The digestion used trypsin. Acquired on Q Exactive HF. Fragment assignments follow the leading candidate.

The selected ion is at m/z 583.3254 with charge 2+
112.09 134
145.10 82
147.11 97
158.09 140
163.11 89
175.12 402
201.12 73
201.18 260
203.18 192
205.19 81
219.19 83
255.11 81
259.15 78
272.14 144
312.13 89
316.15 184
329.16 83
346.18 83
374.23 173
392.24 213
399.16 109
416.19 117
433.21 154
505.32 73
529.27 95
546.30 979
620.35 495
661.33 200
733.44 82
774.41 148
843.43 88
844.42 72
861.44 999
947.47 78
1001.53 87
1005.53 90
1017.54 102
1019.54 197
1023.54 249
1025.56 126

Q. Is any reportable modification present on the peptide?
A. Yes. Modification list: an iTRAQ 8-plex tag on the N-terminus.

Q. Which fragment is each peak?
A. {"immonium R-NH3": 112.09, "y1-NH3": 158.09, "y1": 175.12, "LS internal": 201.12, "y2-NH3": 272.14, "DLS internal": 316.15, "y3-NH3": 329.16, "y3": 346.18, "b1": 392.24, "y4-NH3": 416.19, "y4": 433.21, "b2": 505.32, "y5-NH3": 529.27, "y5": 546.30, "b3": 620.35, "y6": 661.33, "b4": 733.44, "y7": 774.41}

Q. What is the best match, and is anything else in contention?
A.
  [+304.2054]-SLDLSGNR (0.99)

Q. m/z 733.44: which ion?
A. The identity of the m/z 733.44 peak is b4: the first 4 residues (SLDL), charge 1+.

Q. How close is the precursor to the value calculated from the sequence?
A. Error in ppm: -3.7 (calculated m/z 583.3276).

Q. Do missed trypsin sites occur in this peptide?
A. Zero missed sites.

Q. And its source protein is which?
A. Podocan (PODN, A0A452ETG6), residues 435 to 442; it is shared, with other genes numbering 1.